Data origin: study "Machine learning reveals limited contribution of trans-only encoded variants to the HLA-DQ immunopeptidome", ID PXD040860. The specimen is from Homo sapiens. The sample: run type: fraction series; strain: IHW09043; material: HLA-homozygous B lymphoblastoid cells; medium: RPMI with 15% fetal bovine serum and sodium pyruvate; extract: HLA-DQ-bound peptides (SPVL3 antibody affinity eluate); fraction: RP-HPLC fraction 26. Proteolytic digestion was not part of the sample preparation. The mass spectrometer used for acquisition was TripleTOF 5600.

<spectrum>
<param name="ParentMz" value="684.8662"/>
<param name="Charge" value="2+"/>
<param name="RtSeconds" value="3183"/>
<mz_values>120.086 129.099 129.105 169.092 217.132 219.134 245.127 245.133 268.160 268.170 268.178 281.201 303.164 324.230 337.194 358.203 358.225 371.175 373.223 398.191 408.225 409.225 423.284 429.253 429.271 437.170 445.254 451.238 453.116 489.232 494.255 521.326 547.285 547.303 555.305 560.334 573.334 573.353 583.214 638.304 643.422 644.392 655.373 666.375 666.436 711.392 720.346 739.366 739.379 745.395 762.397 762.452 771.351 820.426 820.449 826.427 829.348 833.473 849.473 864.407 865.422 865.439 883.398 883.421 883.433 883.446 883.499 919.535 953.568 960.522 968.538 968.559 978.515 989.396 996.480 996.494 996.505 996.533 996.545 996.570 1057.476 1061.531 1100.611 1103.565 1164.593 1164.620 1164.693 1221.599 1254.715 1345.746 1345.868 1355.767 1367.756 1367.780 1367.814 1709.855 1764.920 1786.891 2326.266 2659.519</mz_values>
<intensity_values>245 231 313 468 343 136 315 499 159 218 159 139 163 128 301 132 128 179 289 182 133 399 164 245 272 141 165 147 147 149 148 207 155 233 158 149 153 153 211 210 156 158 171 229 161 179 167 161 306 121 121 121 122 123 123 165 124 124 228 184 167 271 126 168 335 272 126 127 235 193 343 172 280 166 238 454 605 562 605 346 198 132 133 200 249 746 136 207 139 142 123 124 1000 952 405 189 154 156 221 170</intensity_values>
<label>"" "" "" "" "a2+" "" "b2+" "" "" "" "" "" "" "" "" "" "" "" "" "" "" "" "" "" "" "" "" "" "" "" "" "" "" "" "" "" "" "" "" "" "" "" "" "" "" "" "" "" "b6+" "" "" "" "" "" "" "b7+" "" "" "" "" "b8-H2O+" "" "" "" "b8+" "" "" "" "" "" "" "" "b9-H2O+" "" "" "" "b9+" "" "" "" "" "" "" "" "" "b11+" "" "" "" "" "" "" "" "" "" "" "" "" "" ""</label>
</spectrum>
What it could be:
#1 FPFLAYSGIPAVS (prob. 90%)
Theoretical neutral mass: 1367.7125 Da
Error: +3.9 ppm
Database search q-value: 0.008
Protein match: Transferrin receptor protein 1 (TFRC, P02786)
Residues: 542-554
Neutral mass: 1367.718 Da
Order not fixed by the main ion series: F1-P2, F3-Y6, P10-A11, V12-S13